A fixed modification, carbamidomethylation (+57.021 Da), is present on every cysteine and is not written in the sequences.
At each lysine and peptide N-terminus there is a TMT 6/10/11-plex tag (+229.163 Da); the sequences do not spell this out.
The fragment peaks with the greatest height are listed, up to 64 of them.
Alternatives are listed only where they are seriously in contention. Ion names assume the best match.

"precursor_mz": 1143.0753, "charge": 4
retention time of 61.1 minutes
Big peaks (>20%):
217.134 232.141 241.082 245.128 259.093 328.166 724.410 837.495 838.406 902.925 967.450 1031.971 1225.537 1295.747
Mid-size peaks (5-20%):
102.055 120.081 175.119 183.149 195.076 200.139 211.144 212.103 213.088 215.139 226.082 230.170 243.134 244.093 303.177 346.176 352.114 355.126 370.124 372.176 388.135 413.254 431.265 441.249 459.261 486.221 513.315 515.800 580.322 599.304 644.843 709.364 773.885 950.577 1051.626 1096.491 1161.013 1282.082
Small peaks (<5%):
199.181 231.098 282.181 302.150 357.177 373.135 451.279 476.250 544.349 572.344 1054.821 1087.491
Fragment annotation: 175.119 [y1 +R]; 232.141 [y2 +G]; 303.177 [y3 +A]; 513.315 [y5 +PL]; 724.410 [y7 +PN]; 837.495 [y8 +I]; 950.577 [y9 +I]; 1051.626 [y10 +T]; 1295.747 [y12 +PF]; 451.279 [b4^2]; 515.800 [b5^2 +E]; 580.322 [b6^2 +E]; 644.843 [b7^2 +E]; 709.364 [b8^2 +E]; 773.885 [b9^2 +E]; 838.406 [b10^2 +E]; 902.925 [b11^2 +E]; 967.450 [b12^2 +E]; 1031.971 [b13^2 +E]; 1096.491 [b14^2 +E]; 1161.013 [b15^2 +E]; 1225.537 [b16^2 +E]; 1282.082 [b17^2 +I]; 1087.491 [b14-H2O^2]; 183.149 [int LP-CO]; 211.144 [int LP]; 212.103 [int PN]; 215.139 [int TI]; 217.134 [int PF-CO]; 226.082 [int EN-H2O]; 231.098 [int EE-CO]; 241.082 [int EE-H2O]; 243.134 [int EI]; 244.093 [int EN]; 245.128 [int PF]; 259.093 [int EE]; 282.181 [int PLA]; 328.166 [int PFT-H2O]; 346.176 [int PFT]; 355.126 [int EEN-H2O]; 357.177 [int ENL]; 370.124 [int EEE-H2O]; 372.176 [int EEI]; 373.135 [int EEN]; 388.135 [int EEE]; 459.261 [int LPFT]; 486.221 [int LEEN]; 572.344 [int PFTII]; 102.055 [imm E]; 120.081 [imm F]; 230.170 [whole tag]
Proposed peptide: KQGEEEEEEEEEEEEEILEENLLPFTIIPNPLAGR, near certain
Explained intensity: 91%; From protein: Histidine-rich calcium-binding protein (Hrc, Q9WVE4); Residues: 599-633; Species: Mus musculus; Residues the ladder does not order: K1-E4, L18-L23, P24-F25, P29-N30, P31-L32

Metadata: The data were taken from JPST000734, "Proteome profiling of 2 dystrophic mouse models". The sample derives from Mus musculus. Conditions of this sample: strain: C57BL/6 background; material: tibialis anterior muscle; health: mixed: healthy and Duchenne muscular dystrophy models; multiplexed genotypes: wild type, mdx, mdx52 (3 mice each); fraction: IEF fraction 06. Protease used: trypsin. Setup: Q Exactive, HCD.